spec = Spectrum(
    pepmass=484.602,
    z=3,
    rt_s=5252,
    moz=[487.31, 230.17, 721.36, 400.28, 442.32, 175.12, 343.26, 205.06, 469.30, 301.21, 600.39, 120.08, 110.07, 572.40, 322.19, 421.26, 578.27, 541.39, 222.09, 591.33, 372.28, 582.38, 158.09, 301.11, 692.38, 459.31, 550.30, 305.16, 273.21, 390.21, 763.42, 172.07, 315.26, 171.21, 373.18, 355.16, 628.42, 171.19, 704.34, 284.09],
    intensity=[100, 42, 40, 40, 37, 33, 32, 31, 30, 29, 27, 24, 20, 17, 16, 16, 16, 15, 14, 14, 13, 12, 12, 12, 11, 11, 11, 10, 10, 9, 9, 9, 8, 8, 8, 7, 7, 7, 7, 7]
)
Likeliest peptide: [TMT6plex]-AVSIMGNEVFR
Confidence: near certain
PTMs: a TMT 6/10/11-plex tag on the N-terminus | Elemental formula: C61[13C]4H107N16[15N]O18S | Theoretical neutral mass: 1450.7805 Da | Cleavages seen: 9 of 10 | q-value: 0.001 | Protein: Intermembrane lipid transfer protein VPS13C (VPS13C, Q709C8) | Protein positions: 1146-1156 | Protein's organism: Homo sapiens | Precursor neutral mass: 1450.784 Da
Explained peaks: 487.31 [b3], 230.17 [intact tag], 721.36 [y6], 400.28 [b2], 175.12 [y1], 469.30 [b3-H2O], 301.21 [b1], 600.39 [b4], 120.08 [imm F], 572.40 [a4], 322.19 [y2], 421.26 [y3], 372.28 [a2], 582.38 [b4-H2O], 158.09 [y1-NH3], 301.11 [GNE internal], 459.31 [a3], 550.30 [y4], 305.16 [y2-NH3], 273.21 [a1], 172.07 [GN internal], 704.34 [y6-NH3]

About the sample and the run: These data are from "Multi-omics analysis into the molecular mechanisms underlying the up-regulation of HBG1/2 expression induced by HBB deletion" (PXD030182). Species of origin: Homo sapiens. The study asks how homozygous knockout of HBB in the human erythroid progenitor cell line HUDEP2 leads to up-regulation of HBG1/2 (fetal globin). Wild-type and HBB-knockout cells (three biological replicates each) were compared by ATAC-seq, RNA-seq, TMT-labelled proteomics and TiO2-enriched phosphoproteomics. Proteolysis was carried out with trypsin. Run on LTQ Orbitrap, fragmented with HCD.